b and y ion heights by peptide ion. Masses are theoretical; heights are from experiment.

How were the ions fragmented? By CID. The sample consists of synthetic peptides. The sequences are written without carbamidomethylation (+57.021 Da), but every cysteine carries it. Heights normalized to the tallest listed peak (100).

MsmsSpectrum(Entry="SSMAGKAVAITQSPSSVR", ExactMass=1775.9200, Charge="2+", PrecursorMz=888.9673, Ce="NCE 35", mz=[306.112,361.219,377.149,434.170,448.251,545.304,562.265,616.819,632.336,633.302,672.386,700.896,732.371,736.415,760.395,801.911,803.408,845.451,861.442,916.492,974.527,1017.540,1045.564,1144.632,1145.598,1215.669,1232.630,1343.764,1400.786,1416.715,1471.823,1602.863], relInt=[2,3,3,4,1,22,11,3,31,32,7,8,30,6,17,6,18,2,70,23,45,7,100,62,36,80,17,4,9,1,2,5], annotation=["b(3)","y(3)","b(4)","b(5)","y(4)","y(5)","b(6)","b(13) 2+","y(6)","b(7)","y(13) 2+","y(14) 2+","b(8)","y(15) 2+","y(7)","b(17) 2+","b(9)","y(17) 2+","y(8)","b(10)","y(9)","b(11)","y(10)","y(11)","b(12)","y(12)","b(13)","y(13)","y(14)","b(15)","y(15)","y(16)"])

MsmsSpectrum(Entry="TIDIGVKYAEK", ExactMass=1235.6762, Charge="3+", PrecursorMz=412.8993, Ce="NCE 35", mz=[215.139,330.166,397.724,454.266,511.779,568.322], relInt=[6,2,3,9,100,8], annotation=["b(2)","b(3)","y(7) 2+","y(8) 2+","y(9) 2+","y(10) 2+"])

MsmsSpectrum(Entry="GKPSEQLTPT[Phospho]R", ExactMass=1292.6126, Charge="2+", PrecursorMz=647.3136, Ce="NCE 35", mz=[186.124,283.176,314.158,356.133,370.208,370.701,453.186,469.751,499.251,506.229,554.233,554.755,560.258,618.803,627.310,667.317,740.394,795.376,841.441,924.419,938.494,1011.451,1108.503,1119.508], relInt=[4,2,1,7,2,1,13,2,9,100,17,73,4,10,6,4,13,6,33,2,4,20,35,4], annotation=["b(2)","b(3)","b(6) 2+","y(2)","b(4)","b(7) 2+","y(3)","b(9) 2+","b(5)","y(8) 2+","y(4)","y(9) 2+","b(10) 2+","y(10) 2+","b(6)","y(5)","b(7)","y(6)","b(8)","y(7)","b(9)","y(8)","y(9)","b(10)"])

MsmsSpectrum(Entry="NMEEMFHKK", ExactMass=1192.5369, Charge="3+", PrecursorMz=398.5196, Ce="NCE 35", mz=[147.113,246.091,345.691,375.133,410.213,460.175,474.734,524.223,540.254,559.335,919.344], relInt=[3,9,6,1,10,1,100,7,16,7,1], annotation=["y(1)","b(2)","y(5) 2+","b(3)","y(6) 2+","b(7) 2+","y(7) 2+","b(8) 2+","y(8) 2+","y(4)","b(7)"])

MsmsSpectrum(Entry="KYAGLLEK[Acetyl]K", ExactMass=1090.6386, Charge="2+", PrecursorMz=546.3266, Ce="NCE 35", mz=[292.166,317.218,363.203,446.261,473.274,482.279,533.308,559.345,646.392,672.429,729.451,775.435,800.488,945.540,963.551], relInt=[10,40,4,12,2,3,12,17,9,4,29,36,80,17,100], annotation=["b(2)","y(2)","b(3)","y(3)","b(8) 2+","y(8) 2+","b(5)","y(4)","b(6)","y(5)","y(6)","b(7)","y(7)","b(8)","y(8)"])

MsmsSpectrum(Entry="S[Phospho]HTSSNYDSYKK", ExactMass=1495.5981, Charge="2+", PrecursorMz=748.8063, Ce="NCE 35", mz=[275.208,305.065,406.112,438.271,493.144,502.738,525.303,580.176,596.778,640.330,665.307,675.754,694.219,803.393,857.283,917.436,972.310,1004.468,1059.342,1091.500,1192.548,1222.405,1350.500], relInt=[5,19,9,5,6,2,77,2,8,18,100,7,8,14,11,12,40,23,4,58,56,11,13], annotation=["y(2)","b(2)","b(3)","y(3)","b(4)","y(8) 2+","y(4)","b(5)","y(10) 2+","y(5)","y(11) 2+","b(11) 2+","b(6)","y(6)","b(7)","y(7)","b(8)","y(8)","b(9)","y(9)","y(10)","b(10)","b(11)"])

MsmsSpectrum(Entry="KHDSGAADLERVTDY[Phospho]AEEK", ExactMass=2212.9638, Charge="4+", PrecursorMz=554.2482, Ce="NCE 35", mz=[203.103,263.124,266.161,276.155,298.643,334.162,342.161,381.188,391.675,394.195,405.198,417.650,427.218,440.522,448.217,460.900,468.220,476.235,478.217,499.243,512.738,516.559,517.708,525.242,540.238,580.253,582.924,590.789,595.758,596.279,603.932,611.935,640.323,646.946,650.277,660.279,667.316,689.960,690.847,695.964,716.821,719.265,748.360,774.335,782.343,809.853,834.292,845.372,869.875,873.883,905.394,917.399,935.339,969.915], relInt=[2,2,3,8,17,21,1,4,21,4,1,3,4,4,12,5,10,5,15,5,6,4,4,7,14,7,1,4,4,29,2,6,8,4,5,52,14,6,4,5,66,12,6,100,10,44,7,3,7,3,9,3,3,2], annotation=["y(3) 2+","b(5) 2+","b(2)","y(2)","b(6) 2+","b(7) 2+","b(10) 3+","b(3)","b(8) 2+","b(11) 3+","y(3)","y(6) 2+","b(12) 3+","y(10) 3+","b(9) 2+","b(13) 3+","b(4)","y(4)","y(11) 3+","b(14) 3+","b(10) 2+","y(12) 3+","y(8) 2+","b(5)","y(13) 3+","b(15) 3+","y(15) 3+","b(11) 2+","y(9) 2+","b(6)","b(16) 3+","y(16) 3+","b(12) 2+","b(17) 3+","y(17) 3+","y(10) 2+","b(7)","b(18) 3+","b(13) 2+","y(18) 3+","y(11) 2+","y(5)","b(14) 2+","y(12) 2+","b(8)","y(13) 2+","y(6)","y(14) 2+","b(15) 2+","y(15) 2+","b(16) 2+","y(16) 2+","y(7)","b(17) 2+"])